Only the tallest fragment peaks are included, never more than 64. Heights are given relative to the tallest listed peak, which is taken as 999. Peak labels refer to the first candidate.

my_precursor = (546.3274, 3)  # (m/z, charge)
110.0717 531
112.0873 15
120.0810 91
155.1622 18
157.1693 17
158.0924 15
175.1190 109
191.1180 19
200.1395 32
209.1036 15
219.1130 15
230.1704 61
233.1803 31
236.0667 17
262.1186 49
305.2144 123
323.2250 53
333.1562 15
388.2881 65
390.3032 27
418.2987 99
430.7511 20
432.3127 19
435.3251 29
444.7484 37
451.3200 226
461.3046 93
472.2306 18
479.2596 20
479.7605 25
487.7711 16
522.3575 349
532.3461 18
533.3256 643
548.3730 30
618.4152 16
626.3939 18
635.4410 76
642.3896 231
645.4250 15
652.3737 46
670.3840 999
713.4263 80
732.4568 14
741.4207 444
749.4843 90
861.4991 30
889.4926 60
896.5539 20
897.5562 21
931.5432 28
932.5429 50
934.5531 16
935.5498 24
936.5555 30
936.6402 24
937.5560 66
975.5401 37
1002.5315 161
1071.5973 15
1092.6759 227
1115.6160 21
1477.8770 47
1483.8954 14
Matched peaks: y1 at 451.32, y2 at 522.36, y3 at 635.44, y4 at 749.48, y5 at 896.55, b1 at 418.30, b2 at 533.33, b3 at 670.38, b4 at 741.42, b5++ at 444.75, b6 at 1002.53, b7 at 1115.62, y3-NH3 at 618.42, y4-NH3 at 732.46, b3-H2O at 652.37, a1 at 390.30, a3 at 642.39, a4 at 713.43, internal-AF-CO at 191.12, internal-HA at 209.10, internal-AF at 219.11, internal-FN at 262.12, internal-AFN at 333.16, imm(H) at 110.07, imm(F) at 120.08, whole tag at 305.21, y5 13C at 897.56
Proposed peptides:
* [TMTpro]-LDHAFNIAK[TMTpro] 99%
Modifications: a TMTpro tag on the N-terminus and a TMTpro tag on K9; Share of listed intensity explained: 76%; Bonds covered: 8 of 8; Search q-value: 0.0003; Order not fixed by the main ion series: none

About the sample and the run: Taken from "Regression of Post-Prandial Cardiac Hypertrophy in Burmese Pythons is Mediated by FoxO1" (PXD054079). The sample was taken from Python bivittatus. The sample: material: heart ventricle tissue; mixed: pooled feeding timepoints (TMT multiplex). Cleaved with trypsin. The instrument used was Q Exactive HF-X. Fragments with a clear isotope pattern were recalculated as singly charged ions.